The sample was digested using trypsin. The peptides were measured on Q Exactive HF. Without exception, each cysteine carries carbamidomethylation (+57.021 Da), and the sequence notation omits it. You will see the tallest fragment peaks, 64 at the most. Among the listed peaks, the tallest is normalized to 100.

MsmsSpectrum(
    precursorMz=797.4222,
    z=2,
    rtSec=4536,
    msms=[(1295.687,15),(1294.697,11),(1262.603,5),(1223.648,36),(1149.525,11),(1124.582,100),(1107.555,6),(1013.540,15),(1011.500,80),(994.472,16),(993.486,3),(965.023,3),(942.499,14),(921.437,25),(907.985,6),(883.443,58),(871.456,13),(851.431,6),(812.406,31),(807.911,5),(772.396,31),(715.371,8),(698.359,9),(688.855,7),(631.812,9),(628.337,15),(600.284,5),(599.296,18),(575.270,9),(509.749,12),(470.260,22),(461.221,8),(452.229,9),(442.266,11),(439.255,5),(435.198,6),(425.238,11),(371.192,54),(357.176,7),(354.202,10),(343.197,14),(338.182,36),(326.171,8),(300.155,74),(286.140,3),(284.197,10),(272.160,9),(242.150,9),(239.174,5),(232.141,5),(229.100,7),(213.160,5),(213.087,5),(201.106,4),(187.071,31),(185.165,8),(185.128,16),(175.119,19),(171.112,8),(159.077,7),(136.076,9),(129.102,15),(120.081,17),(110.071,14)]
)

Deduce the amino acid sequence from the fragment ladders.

A neutral mass of 1592.830 Da follows from the precursor at m/z 797.4222 with charge 2+.

Beginning at water plus a proton (19.018), read the y ions from the C-terminus:
y1 175.119: +156.101 = R
y2 338.182: +163.063 = Y
y3 452.229: +114.047 = N
y4 599.296: +147.067 = F
y5 698.359: +99.063 = V
y6 812.406: +114.047 = N
y7 883.443: +71.037 = A
y8 1011.500: +128.057 = Q
y9 1124.582: +113.082 = L/I
y10 1223.648: +99.066 = V
y11 1294.697: +71.049 = A
Subtract the last y ion from the whole peptide (MH+): 299.14 = unidentified residues

From the N-terminus, the b series, with one proton (1.007) as its origin:
b? 187.071: +186.064 = possibly W, or A + D, or E + G
b? 300.155: +113.084 = L/I
b? 371.192: +71.037 = A
b? 470.260: +99.068 = V

So far the sequence reads <186.064>LAVLQANVFNYR, with masses in place of the unread parts. Mass does not tell L from I, so L stands for either.

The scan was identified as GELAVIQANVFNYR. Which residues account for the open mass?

186.064: GE, 186.064 by calculation
The whole peptide comes to 1592.831 Da, against 1592.830 measured.

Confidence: 0.99
What each peak is: immonium F at 120.081 | immonium Y at 136.076 | a2 at 159.077 | int AV at 171.112 | y1 at 175.119 | int LA at 185.128 | int VI-CO at 185.165 | b2 at 187.071 | int VI at 213.160 | int IQ at 242.150 | a3 at 272.160 | int LAV at 284.197 | b3 at 300.155 | y2 at 338.182 | a4 at 343.197 | b4 at 371.192 | y3-NH3 at 435.198 | a5 at 442.266 | y3 at 452.229 | b5 at 470.260 | y4 at 599.296 | y5 at 698.359 | y6 at 812.406 | y7 at 883.443 | y8-NH3 at 994.472 | y8 at 1011.500 | y9-NH3 at 1107.555 | y9 at 1124.582 | y10 at 1223.648 | y11 at 1294.697